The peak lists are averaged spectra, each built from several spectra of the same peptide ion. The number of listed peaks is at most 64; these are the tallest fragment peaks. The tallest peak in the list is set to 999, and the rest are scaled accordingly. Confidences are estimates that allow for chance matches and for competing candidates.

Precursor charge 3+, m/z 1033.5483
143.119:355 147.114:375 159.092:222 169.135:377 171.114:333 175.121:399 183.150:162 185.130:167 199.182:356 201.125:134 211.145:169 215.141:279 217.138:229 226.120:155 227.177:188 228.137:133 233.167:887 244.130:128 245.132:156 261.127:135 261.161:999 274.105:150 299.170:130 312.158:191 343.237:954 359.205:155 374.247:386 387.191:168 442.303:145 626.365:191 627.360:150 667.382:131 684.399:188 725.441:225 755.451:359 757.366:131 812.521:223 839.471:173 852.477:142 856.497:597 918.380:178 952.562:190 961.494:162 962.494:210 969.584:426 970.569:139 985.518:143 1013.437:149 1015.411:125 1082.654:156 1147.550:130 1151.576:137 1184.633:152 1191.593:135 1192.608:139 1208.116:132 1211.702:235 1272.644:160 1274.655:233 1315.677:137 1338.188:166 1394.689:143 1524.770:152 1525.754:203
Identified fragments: 147.114 = y1 +K, 343.237 = y3 +PV, 442.303 = y4 +V, 684.399 = y6 +QN, 755.451 = y7 +A, 856.497 = y8 +T, 969.584 = y9 +L, 1082.654 = y10 +I, 1211.702 = y11 +E, 171.114 = b2 +GL, 1208.116 = b22^2, 667.382 = y6-17, 839.471 = y8-17, 952.562 = y9-17, 962.494 = b10-18, 143.119 = a2
Candidate sequences:
1. GLRGQKPGEGYN[+0.9840]IQQM[+15.9949]LEILTAQNVPVK (prob. 0.90)
Modifications: deamidation on N12 and oxidation on M16
Chemical formula: C135H224N38O43S
Explained intensity: 32%
Backbone bonds with an ion: 10 of 27
From protein: Protein YchN (ychN, P0AB52)
Residues: 49-76
Organism: Escherichia coli
Order taken from the database: G1-L2, R3-L17, Q23-N24, P26-V27

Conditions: Biological source: Escherichia coli. The spectra were recorded with HCD fragmentation.